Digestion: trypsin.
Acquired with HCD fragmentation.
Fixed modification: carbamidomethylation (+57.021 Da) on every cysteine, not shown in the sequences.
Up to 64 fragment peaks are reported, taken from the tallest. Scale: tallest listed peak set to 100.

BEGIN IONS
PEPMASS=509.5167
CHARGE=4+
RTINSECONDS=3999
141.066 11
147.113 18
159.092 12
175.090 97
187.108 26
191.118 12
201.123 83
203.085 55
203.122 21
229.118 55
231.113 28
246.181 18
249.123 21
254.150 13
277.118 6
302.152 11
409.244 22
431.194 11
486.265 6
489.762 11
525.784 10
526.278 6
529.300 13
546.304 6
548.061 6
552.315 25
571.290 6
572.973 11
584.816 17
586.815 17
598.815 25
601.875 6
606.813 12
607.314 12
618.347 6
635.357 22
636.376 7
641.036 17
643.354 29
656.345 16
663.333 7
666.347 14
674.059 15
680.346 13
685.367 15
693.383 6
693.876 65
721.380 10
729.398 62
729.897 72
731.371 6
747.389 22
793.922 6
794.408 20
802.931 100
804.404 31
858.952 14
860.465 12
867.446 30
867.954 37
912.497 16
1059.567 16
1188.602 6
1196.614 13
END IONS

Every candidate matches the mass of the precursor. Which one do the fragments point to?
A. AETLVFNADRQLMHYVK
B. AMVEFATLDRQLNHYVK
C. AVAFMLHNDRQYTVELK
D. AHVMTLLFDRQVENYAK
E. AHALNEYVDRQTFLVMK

Choose B, AMVEFATLDRQLNHYVK.

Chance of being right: 99%
Fragment ions: y1 147.11; a2 175.09; int VE-CO 201.12; b2 203.09; int VE 229.12; y2 246.18; int EF-CO 249.12; int EF 277.12; b3 302.15; y3 409.24; b4 431.19; int TLDR 486.27; y8++ 529.30; y4 546.30; y9++ 586.82; y10++ 643.35; y11-NH3++ 685.37; y11++ 693.88; y12++ 729.40; y12++ isotope 729.90; y13-H2O++ 793.92; y13-NH3++ 794.41; y13++ 802.93; y14++ 867.45; y14++ isotope 867.95